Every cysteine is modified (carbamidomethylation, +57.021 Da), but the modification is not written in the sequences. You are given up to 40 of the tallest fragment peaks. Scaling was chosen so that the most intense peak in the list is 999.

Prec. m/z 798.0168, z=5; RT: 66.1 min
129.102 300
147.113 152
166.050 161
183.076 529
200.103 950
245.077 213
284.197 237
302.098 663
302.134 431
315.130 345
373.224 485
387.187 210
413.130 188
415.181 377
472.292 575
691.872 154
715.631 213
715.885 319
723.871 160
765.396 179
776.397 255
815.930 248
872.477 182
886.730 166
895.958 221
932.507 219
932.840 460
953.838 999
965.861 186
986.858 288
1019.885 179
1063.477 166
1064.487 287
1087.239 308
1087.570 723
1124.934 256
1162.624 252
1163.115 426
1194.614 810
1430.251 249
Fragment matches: {"129.102": "y1-H2O", "147.113": "y1", "183.076": "b2-NH3", "200.103": "b2", "245.077": "int DE", "284.197": "int GLL", "302.098": "int DEG", "302.134": "int SDV", "315.130": "b3", "373.224": "int PFK", "415.181": "int DEGL", "472.292": "int VPFK", "691.872": "y13-CH4SO++", "723.871": "y13++", "895.958": "y16++", "953.838": "y26+++", "986.858": "y27+++", "1019.885": "y28+++", "1087.239": "y30+++", "1087.570": "y30+++ isotope", "1124.934": "y31+++", "1162.624": "y32+++", "1194.614": "y22++", "1430.251": "y26++"}
Call: AQDEGLLSDVVPFKVPGKDTVTKDNGIRPSSLEQM(ox)AK
ID confidence: high, 90%
Lower-ranked matches: -
Mods: oxidation on M35 | Elemental formula: C172H285N47O59S | Theoretical neutral mass: 3985.0466 Da | Mass error: +0.2 ppm | Share of listed intensity explained: 72% | Species: Homo sapiens | Neutral mass: 3985.048 Da

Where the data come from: Sample from Homo sapiens. Experimental condition: clinical group: histologically normal; time: fetal; material: gut; extract: basic reversed-phase peptide fractionation; method: basic reversed-phase fractionation, LTQ Orbitrap Elite; fraction: 16. Proteins were proteolysed with trypsin. The peptide ions were fragmented by HCD.